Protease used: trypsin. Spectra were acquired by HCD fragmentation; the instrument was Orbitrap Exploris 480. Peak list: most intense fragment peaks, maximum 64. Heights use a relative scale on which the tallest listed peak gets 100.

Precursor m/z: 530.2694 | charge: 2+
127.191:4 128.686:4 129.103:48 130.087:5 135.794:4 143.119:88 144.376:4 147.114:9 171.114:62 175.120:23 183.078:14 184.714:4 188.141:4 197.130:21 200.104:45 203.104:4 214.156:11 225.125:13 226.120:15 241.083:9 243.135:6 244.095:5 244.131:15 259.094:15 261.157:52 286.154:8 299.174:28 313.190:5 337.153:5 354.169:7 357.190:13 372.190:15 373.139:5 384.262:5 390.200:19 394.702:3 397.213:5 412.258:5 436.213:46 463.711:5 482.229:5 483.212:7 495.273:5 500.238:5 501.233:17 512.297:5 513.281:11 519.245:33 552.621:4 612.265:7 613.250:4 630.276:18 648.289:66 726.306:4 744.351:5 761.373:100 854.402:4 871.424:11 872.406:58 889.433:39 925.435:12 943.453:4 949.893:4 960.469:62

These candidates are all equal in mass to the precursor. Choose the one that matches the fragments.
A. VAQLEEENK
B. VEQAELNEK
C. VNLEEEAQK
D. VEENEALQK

VAQLEEENK, listed as A.

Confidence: confident, 99%
Marked peaks: y1-H2O (129.103); y1-NH3 (130.087); a2 (143.119); y1 (147.114); b2 (171.114); internal AQ (200.104); internal LE-H2O (225.125); internal EE-H2O (241.083); internal LE (243.135); internal EN (244.095); y2-NH3 (244.131); internal EE (259.094); y2 (261.157); b3 (299.174); internal AQL (313.190); y3-H2O (372.190); internal EEN (373.139); a4 (384.262); y3 (390.200); b4 (412.258); y7-H2O++ (436.213); internal QLEE (500.238); y4-H2O (501.233); y4 (519.245); y5-H2O (630.276); y5 (648.289); y6-NH3 (744.351); y6 (761.373); y7-H2O (871.424); y7-NH3 (872.406); y7 (889.433); y8-NH3 (943.453); y8 (960.469)